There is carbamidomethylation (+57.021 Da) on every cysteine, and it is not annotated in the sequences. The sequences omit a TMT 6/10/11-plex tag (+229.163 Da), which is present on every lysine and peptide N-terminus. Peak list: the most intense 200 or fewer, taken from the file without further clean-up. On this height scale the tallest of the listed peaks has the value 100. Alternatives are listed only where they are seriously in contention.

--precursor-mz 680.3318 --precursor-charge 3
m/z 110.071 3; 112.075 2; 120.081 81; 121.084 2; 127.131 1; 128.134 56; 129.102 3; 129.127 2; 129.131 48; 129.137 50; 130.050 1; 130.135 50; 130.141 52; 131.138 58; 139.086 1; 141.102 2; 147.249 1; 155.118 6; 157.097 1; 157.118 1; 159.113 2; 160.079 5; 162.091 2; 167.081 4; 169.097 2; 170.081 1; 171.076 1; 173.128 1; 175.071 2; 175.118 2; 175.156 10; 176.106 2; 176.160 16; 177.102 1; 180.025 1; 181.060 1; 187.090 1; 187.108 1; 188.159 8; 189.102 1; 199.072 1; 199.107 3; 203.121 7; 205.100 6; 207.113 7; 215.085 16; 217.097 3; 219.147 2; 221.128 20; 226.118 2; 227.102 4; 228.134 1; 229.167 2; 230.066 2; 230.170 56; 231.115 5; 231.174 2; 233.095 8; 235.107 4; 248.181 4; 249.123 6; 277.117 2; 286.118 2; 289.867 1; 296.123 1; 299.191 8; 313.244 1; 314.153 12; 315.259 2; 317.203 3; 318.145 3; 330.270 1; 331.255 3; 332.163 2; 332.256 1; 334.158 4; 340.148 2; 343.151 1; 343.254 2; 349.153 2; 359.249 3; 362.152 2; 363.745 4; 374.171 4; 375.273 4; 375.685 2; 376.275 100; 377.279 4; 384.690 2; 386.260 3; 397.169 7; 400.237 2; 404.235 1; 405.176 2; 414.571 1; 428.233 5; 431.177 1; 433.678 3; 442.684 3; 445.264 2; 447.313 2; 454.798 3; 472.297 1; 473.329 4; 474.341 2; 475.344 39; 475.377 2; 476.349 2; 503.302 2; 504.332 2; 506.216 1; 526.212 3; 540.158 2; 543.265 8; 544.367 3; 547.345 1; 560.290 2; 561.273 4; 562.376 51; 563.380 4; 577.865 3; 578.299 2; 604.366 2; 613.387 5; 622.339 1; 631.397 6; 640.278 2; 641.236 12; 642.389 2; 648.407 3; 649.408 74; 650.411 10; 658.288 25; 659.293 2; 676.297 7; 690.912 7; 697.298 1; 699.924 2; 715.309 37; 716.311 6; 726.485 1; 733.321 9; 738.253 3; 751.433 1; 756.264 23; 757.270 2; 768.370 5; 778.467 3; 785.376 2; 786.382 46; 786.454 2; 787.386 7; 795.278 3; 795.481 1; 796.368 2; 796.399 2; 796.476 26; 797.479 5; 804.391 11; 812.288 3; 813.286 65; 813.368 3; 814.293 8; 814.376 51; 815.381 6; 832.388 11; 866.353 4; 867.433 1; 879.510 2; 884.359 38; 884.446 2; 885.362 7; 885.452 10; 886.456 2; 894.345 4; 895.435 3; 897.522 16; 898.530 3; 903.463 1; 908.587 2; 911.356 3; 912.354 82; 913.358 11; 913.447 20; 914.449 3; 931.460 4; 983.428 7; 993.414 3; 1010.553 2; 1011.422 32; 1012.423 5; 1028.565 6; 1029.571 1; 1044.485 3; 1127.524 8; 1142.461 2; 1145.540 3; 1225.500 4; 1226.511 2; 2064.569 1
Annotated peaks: 120.081 = imm(F) | 121.084 = imm(F) isotope | 127.131 = reporter ion | 128.134 = reporter ion | 129.102 = int. GV-CO | 129.127 = reporter ion | 129.131 = reporter ion | 129.137 = reporter ion | 130.135 = reporter ion | 130.141 = reporter ion | 131.138 = reporter ion | 157.097 = int. GV | 159.113 = int. SV-CO | 169.097 = int. SV-H2O | 175.071 = int. SS | 187.108 = int. SV | 203.121 = int. VM-CO | 205.100 = int. MT-CO | 207.113 = int. FS-CO | 215.085 = int. MT-H2O | 217.097 = int. FS-H2O | 221.128 = int. TF-CO | 230.170 = cleaved tag | 231.115 = int. VM | 231.174 = cleaved tag isotope | 233.095 = int. MT | 235.107 = int. FS | 249.123 = int. TF | 314.153 = int. VMT-H2O | 332.163 = int. VMT | 359.249 = y1-NH3 | 376.275 = y1 | 377.279 = y1 isotope | 397.169 = b1 | 428.233 = b2-H3PO4 | 475.344 = y2 | 476.349 = y2 isotope | 526.212 = b2 | 543.265 = b3-H3PO4 | 544.367 = y3-H2O | 562.376 = y3 | 563.380 = y3 isotope | 631.397 = y4-H2O | 641.236 = b3 | 649.408 = y4 | 650.411 = y4 isotope | 658.288 = b4-H3PO4 | 659.293 = b4-H3PO4 isotope | 715.309 = b5-H3PO4 | 716.311 = b5-H3PO4 isotope | 738.253 = b4-H2O | 756.264 = b4 | 757.270 = b4 isotope | 778.467 = y5-H2O | 795.278 = b5-H2O | 796.476 = y5 | 797.479 = y5 isotope | 813.286 = b5 | 814.293 = b5 isotope | 814.376 = b6-H3PO4 | 815.381 = b6-H3PO4 isotope | 879.510 = y6-H2O | 884.359 = a6 | 885.362 = a6 isotope | 894.345 = b6-H2O | 897.522 = y6 | 898.530 = y6 isotope | 912.354 = b6 | 913.358 = b6 isotope | 913.447 = b7-H3PO4 | 914.449 = b7-H3PO4 isotope | 983.428 = a7 | 993.414 = b7-H2O | 1010.553 = y7-H2O | 1011.422 = b7 | 1012.423 = b7 isotope | 1028.565 = y7 | 1029.571 = y7 isotope | 1044.485 = b8-H3PO4 | 1142.461 = b8 | 1145.540 = b9-H3PO4 | 1225.500 = b9-H2O | 1226.511 = b9-H2O isotope
Leading candidate: S[+79.9663]EDDGVVMTFSSVK
Match probability: 0.99
Other candidates: n/a
Molecular formula: C79[13C]8H142N17[15N]2O32PS | Calculated mass: 2037.9736 Da | Matched intensity: 79% | Bond coverage: 13 of 13 | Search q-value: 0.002 | Protein: Protein AATF (AATF, Q9NY61) | Taxon: Homo sapiens | Observed mass: 2037.974 Da | Termini: one end was not made by the enzyme

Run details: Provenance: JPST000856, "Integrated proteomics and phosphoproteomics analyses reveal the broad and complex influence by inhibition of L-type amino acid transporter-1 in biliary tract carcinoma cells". The sample was sourced from Homo sapiens. Sample conditions: strain: KKU-213; material: biliary tract cancer cells; extract: IMAC phosphopeptide enrichment. Digestion of the proteins employed trypsin. Instrument: Q Exactive.